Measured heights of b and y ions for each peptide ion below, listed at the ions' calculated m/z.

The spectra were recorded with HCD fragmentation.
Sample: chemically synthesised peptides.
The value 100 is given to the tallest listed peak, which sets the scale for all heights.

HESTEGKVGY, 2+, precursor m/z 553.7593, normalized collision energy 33
182.08 21 y1
267.11 100 b2
338.17 10 y3
354.14 8 b3
385.18 8 b7^2
420.71 23 y8^2
434.71 55 b8^2
455.19 7 b4
463.22 27 b9^2
466.27 8 y4
485.23 2 y9^2
523.29 14 y5
584.23 31 b5
641.25 41 b6
652.33 5 y6
753.38 7 y7
769.35 43 b7
840.41 41 y8
868.42 4 b8
969.45 20 y9

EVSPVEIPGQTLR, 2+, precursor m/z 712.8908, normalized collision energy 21
175.12 1 y1
229.12 6 b2
288.20 1 y2
316.15 9 b3
389.25 3 y3
413.20 5 b4
506.79 1 y9^2
512.27 4 b5
517.31 1 y4
555.32 100 y10^2
574.33 2 y5
598.84 75 y11^2
641.31 8 b6
648.37 1 y12^2
671.38 93 y6
754.40 24 b7
784.47 20 y7
851.45 1 b8
908.47 1 b9
913.51 18 y8
1012.58 3 y9
1036.53 1 b10
1109.63 19 y10
1137.58 1 b11
1196.66 8 y11
1250.66 1 b12

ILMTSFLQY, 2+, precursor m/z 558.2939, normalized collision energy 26
182.08 100 y1
227.18 39 b2
310.14 34 y2
423.22 9 y3
693.36 55 b6
806.45 24 b7
889.41 13 y7
934.51 28 b8

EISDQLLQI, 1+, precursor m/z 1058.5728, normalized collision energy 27
243.13 14 b2
260.16 9 y2
330.17 2 b3
373.24 6 y3
445.19 6 b4
486.33 3 y4
573.25 50 b5
614.39 2 y5
686.34 100 b6
799.42 37 b7
816.45 6 y7
927.48 15 b8

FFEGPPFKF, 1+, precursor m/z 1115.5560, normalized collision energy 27
294.18 5 y2
295.14 6 b2
481.21 7 b4
538.30 9 y4
578.26 6 b5
635.36 100 y5
675.31 9 b6
692.38 78 y6
821.42 29 y7
822.38 25 b7
950.48 20 b8
968.49 17 y8

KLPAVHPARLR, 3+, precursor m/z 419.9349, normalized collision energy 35
175.12 43 y1
242.19 6 b2
288.20 9 y2
306.70 5 y5^2
372.23 1 b7^2
375.23 14 y6^2
424.76 9 y7^2
460.28 19 y8^2
508.81 100 y9^2
565.35 19 y10^2
612.39 21 y5
749.45 5 y6

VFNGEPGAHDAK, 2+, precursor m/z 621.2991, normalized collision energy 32
147.11 3 y1
218.15 7 y2
247.14 19 b2
333.18 6 y3
348.18 5 y7^2
361.19 3 b3
418.21 4 b4
470.24 7 y4
498.23 4 y10^2
541.27 2 y5
547.25 2 b5
571.76 4 y11^2
598.29 4 y6
695.35 100 y7
824.39 5 y8
881.41 22 y9
995.45 37 y10
1095.49 2 b11
1142.52 4 y11

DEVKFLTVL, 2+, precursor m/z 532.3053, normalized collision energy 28
132.10 100 y1
231.17 38 y2
245.08 49 b2
344.15 8 b3
417.22 6 b7^2
619.31 15 b5
720.47 17 y6
732.39 31 b6
819.53 17 y7
833.44 71 b7
932.51 36 b8

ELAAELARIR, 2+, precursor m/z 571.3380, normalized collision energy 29
175.12 98 y1
243.13 50 b2
288.20 17 y2
314.17 30 b3
314.72 34 y5^2
385.21 11 b4
414.76 18 y7^2
444.30 4 y3
450.27 47 y8^2
506.82 100 y9^2
514.25 6 b5
515.34 15 y4
628.43 24 y5
757.47 23 y6
828.51 25 y7
854.47 21 b8
899.54 27 y8
967.56 44 b9